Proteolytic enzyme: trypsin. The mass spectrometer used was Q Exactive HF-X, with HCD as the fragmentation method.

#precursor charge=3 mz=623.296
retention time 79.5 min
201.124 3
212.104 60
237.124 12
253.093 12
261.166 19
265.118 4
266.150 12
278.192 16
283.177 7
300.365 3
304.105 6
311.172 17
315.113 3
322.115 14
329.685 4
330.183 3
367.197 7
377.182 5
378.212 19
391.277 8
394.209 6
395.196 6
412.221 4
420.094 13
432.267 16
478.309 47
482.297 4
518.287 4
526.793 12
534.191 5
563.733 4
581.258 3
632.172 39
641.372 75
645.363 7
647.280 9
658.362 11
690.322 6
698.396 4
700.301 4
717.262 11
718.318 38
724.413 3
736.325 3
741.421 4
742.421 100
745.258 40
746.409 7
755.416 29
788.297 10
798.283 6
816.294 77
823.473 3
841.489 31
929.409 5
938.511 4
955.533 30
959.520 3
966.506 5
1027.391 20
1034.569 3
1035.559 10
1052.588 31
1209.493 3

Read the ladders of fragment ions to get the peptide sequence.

The precursor at m/z 623.296 with charge 3+ has a neutral mass of 1866.866 Da.

y series read C-terminus first; origin at water plus a proton (19.018):
y ion 278.192: +259.174 = an unassigned stretch
y ion 391.277: +113.085 = L/I
y ion 478.309: +87.032 = S
y ion 641.372: +163.063 = Y
y ion 742.421: +101.049 = T
y ion 841.489: +99.068 = V
y ion 955.533: +114.044 = N
y ion 1052.588: +97.055 = P
Beyond the last y ion, up to the whole peptide (MH+): 815.29 = an unassigned stretch

In the b series, reading runs from the N-terminus and begins at a proton (1.007):
b2 253.093: +252.086 = a gap consistent with D + H
b3 420.094: +167.001 = S(+79.97)
b5 632.172: +212.078 = a gap consistent with D + P
b6 745.258: +113.086 = L/I
b7 816.294: +71.036 = A
b9 1027.391: +211.097 = a gap consistent with N + P

These steps get as far as [252.086]S[Phospho][212.078]LAPNVTYSL[259.174], leaving the gaps open. Any L could be I.

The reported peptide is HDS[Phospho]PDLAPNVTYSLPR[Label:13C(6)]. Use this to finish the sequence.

HD accounts for the 252.086 gap (calc. 252.086).
PD accounts for the 212.078 gap (calc. 212.080).
PR[Label:13C(6)] accounts for the 259.174 gap (calc. 259.174).
Peptide mass: 1866.861 Da (calculated).

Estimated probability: 99%
Ion assignments:
201.124 → int. VT
212.104 → int. PN
237.124 → int. TY-CO
253.093 → b2
261.166 → y2-NH3
265.118 → int. TY
278.192 → y2
311.172 → int. PNV
322.115 → b3-H3PO4
391.277 → y3
412.221 → int. PNVT
420.094 → b3
478.309 → y4
518.287 → y9-NH3(2+)
526.793 → y9(2+)
534.191 → b5-H3PO4
563.733 → b10(2+)
632.172 → b5
641.372 → y5
647.280 → b6-H3PO4
690.322 → b13-H3PO4(2+)
717.262 → a6
718.318 → b7-H3PO4
724.413 → y6-H2O
742.421 → y6
745.258 → b6
788.297 → a7
798.283 → b7-H2O
816.294 → b7
823.473 → y7-H2O
841.489 → y7
929.409 → b9-H3PO4
938.511 → y8-NH3
955.533 → y8
1027.391 → b9
1034.569 → y9-H2O
1035.559 → y9-NH3
1052.588 → y9
1209.493 → b11-H2O